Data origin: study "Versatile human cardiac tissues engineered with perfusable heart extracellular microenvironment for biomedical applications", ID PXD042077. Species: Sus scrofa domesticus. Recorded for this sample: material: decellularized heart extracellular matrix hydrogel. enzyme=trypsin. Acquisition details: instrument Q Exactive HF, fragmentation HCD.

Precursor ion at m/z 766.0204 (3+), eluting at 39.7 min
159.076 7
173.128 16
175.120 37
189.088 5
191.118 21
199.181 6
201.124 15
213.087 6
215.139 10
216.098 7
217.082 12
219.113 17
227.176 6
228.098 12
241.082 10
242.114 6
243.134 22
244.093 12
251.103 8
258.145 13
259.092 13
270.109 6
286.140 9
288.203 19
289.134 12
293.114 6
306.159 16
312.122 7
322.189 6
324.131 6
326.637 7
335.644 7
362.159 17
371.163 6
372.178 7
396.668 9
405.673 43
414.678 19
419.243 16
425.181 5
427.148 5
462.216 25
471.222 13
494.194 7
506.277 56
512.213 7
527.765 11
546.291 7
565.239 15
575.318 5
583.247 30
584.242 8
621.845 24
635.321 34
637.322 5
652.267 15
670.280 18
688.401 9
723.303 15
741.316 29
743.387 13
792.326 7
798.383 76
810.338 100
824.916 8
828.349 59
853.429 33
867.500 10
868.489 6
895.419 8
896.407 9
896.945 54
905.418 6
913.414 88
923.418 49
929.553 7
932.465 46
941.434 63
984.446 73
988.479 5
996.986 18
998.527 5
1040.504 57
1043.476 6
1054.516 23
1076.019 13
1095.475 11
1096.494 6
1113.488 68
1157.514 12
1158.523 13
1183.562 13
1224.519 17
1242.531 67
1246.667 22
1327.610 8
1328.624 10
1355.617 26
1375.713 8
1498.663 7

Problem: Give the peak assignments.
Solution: y1 +R = 175.120; y2 +M = 306.159; y3 +L = 419.243; y4 +S = 506.277; y5 +E = 635.321; y6 +Y = 798.383; y7 +D = 913.414; y8 +A = 984.446; y9 +E = 1113.488; y10 +E = 1242.531; y11 +L = 1355.617; b3 +HGE = 324.131; b4 +T = 425.181; b5 +S = 512.213; b6 +A = 583.247; b7 +S = 670.280; b7++ = 335.644; b8 +A = 741.316; b8++ = 371.163; b9 +S = 828.349; b9++ = 414.678; b10 +L = 941.434; b10++ = 471.222; b11 +L = 1054.516; b11++ = 527.765; b12 +E = 1183.562; b15 +EAD = 1498.663; y2-NH3 = 289.134; y9-H2O = 1095.475; y10-H2O = 1224.519; b5-H2O = 494.194; b6-H2O = 565.239; b7-H2O = 652.267; b7-H2O++ = 326.637; b8-H2O = 723.303; b8-H2O++ = 362.159; b9-H2O = 810.338; b9-H2O++ = 405.673; b10-H2O = 923.418; b10-H2O++ = 462.216; int SA = 159.076; int SL-CO = 173.128; int TS = 189.088; int LL-CO = 199.181; int SL = 201.124; int LE-CO = 215.139; int ES = 217.082; int LL = 227.176; int EE-H2O = 241.082; int LE = 243.134; int EE = 259.092; int YE = 293.114; int LEE = 372.178

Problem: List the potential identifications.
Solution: HGETSASASLLEEADYESLMR
Probability correct: 99%
Other possibilities: nothing close

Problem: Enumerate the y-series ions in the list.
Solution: y1, y2, y3, y4, y5, y6, y7, y8, y9, y10 and y11.